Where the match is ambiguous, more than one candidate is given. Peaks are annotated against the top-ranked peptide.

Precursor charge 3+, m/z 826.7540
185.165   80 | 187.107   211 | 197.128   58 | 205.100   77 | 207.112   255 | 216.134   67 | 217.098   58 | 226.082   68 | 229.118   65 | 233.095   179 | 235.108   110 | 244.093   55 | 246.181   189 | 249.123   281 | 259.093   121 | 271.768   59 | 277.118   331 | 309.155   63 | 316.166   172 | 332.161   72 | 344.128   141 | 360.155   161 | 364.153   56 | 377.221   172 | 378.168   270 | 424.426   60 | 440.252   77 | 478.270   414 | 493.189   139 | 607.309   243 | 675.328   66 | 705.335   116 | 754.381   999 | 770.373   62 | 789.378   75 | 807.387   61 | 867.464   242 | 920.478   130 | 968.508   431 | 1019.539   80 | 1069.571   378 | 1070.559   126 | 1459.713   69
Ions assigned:
b2 187.107
int. TM-CO 205.100
int. SF-CO 207.112
int. SK 216.134
int. SF-H2O 217.098
int. EN-H2O 226.082
int. VE 229.118
int. TM 233.095
int. SF 235.108
int. EN 244.093
y2 246.181
int. FT 249.123
int. EE 259.093
int. FE 277.118
b3-H2O 316.166
int. TMV 332.161
int. FET-H2O 360.155
int. SFE 364.153
y3 377.221
int. FET 378.168
y4 478.270
int. SFEE 493.189
y5 607.309
y6 754.381
b7-H2O 789.378
b7 807.387
y7 867.464
b8 920.478
y8 968.508
b9 1019.539
y12 1459.713
Plausible peptides:
- VSFEESKLVENFTTIFETMVK: 99%
Theoretical neutral mass: 2477.2400 Da; Precursor error: +0.1 ppm; Matched intensity: 82%; Taxon: Priestia megaterium; Residues whose order the peaks leave open: V1-S2, F3-K7, E10-T13, V20-K21

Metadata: Biological source: Priestia megaterium NBRC 15308 = ATCC 14581. Conditions of this sample: strain: NBRC 15308 (ATCC 14581). Proteins were digested with trypsin. Spectrometer: Q Exactive.